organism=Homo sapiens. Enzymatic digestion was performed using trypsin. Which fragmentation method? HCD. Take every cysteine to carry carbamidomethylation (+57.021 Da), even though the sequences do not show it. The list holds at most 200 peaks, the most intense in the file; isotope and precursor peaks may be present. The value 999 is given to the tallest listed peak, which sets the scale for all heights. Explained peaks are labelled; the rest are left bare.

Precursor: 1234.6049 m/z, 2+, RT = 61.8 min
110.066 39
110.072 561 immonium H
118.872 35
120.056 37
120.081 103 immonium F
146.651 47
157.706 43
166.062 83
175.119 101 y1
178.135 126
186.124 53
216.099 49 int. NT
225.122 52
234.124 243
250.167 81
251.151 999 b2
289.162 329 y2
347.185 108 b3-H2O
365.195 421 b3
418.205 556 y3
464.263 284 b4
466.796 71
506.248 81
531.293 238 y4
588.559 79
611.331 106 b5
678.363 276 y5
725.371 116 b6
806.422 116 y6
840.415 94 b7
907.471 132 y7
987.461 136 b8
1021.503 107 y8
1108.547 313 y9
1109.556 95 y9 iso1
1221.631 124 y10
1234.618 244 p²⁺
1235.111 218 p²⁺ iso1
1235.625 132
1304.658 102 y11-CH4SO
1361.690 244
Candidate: LHNVFNDFLM(ox)LSNTQFIENR - 0.99
Stretches of unproven order: L1-H2, L9-M10